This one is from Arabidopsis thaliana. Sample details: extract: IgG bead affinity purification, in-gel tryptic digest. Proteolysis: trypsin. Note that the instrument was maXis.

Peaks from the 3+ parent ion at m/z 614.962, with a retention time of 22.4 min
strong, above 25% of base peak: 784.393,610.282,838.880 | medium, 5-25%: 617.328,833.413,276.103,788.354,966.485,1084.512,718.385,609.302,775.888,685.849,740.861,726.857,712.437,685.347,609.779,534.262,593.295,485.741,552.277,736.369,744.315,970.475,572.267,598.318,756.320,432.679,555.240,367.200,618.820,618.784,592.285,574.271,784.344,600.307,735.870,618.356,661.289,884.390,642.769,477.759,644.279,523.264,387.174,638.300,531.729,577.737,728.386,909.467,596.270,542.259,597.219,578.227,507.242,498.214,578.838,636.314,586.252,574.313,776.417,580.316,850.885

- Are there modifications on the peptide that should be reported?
  Yes, it carries oxidation on M3.

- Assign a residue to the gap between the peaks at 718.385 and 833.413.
  Between the peaks lies a gap of 115.028, matching aspartate (D), for which the residue mass is 115.027.

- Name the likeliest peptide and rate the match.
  {"AGM[+15.9949]PTVSVNHDTGGGSAIR": 0.99}

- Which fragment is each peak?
  784.39 is y16(2+), 617.33 is y7, 833.41 is y9, 276.10 is b3, 1084.51 is y11, 718.39 is y8, 775.89 is y16-17(2+), 685.85 is y14(2+)+i, 726.86 is y15-18(2+), 685.35 is y14(2+), 485.74 is y10(2+), 736.37 is y15(2+)+i, 970.48 is y10, 598.32 is internal PTVSVN, 592.29 is y12(2+), 600.31 is y7-17, 735.87 is y15(2+), 523.26 is y16(3+)